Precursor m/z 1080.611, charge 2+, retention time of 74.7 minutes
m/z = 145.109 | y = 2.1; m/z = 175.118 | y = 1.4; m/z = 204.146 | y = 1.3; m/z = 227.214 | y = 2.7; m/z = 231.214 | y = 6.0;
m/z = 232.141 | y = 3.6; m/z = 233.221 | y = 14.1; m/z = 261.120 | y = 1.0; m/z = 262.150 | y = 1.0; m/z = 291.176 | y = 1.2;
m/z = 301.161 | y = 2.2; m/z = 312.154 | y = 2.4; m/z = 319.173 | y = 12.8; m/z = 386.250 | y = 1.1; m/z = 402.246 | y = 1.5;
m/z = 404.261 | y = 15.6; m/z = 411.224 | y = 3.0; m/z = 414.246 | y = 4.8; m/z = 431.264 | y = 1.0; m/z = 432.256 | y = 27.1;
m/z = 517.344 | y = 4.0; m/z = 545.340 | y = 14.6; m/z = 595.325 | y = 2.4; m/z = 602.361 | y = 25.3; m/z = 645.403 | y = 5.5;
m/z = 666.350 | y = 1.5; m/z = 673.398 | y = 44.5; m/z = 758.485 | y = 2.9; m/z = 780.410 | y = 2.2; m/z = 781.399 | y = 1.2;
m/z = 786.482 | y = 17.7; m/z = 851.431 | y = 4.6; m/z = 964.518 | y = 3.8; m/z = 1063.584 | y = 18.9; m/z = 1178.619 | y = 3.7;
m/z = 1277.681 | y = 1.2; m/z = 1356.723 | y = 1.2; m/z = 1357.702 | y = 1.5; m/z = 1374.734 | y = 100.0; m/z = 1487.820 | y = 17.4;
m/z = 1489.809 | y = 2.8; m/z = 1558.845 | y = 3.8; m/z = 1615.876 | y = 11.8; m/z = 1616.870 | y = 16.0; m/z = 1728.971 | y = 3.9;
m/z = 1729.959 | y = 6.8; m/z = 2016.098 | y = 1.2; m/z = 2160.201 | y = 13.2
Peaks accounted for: y1 = 175.12, y2 = 262.15, y6 = 666.35, y8 = 851.43, y9 = 964.52, y10 = 1063.58, y11 = 1178.62, y12 = 1277.68, y13 = 1374.73, y14 = 1487.82, y15 = 1558.85, y16 = 1615.88, b1 = 232.14, b2 = 319.17, b3 = 432.26, b4 = 545.34, b5 = 602.36, b6 = 673.40, b7 = 786.48, b16 = 1728.97, y13-H2O = 1356.72, y13-NH3 = 1357.70, b2-H2O = 301.16, b3-H2O = 414.25, a1 = 204.15, a2 = 291.18, a3 = 404.26, a4 = 517.34, a6 = 645.40, a7 = 758.49, parent = 2160.20, internal PVD = 312.15, internal PVDV = 411.22, tag ion = 145.11, y16 13C = 1616.87
Best hit: (+144.10)-SSILGALPVDVIANAYGISR (99%)
Elemental formula: C94[13C]3H162N25[15N]O29
Monoisotopic mass: 2159.2072 Da
Explained intensity: 90%
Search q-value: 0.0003

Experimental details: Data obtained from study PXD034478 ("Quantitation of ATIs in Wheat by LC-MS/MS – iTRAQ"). Species listed for the study: Triticum aestivum and Triticum turgidum subsp. durum. Sample conditions: material: wholemeal flour (grain); extract: total extractable protein (50% 1-propanol, Tris-HCl, DTT), tryptic peptides; itraq mix: control cultivar (114, 116) and ATI-silenced line (115, 117). The sample was digested using trypsin. Instrument = Q Exactive HF.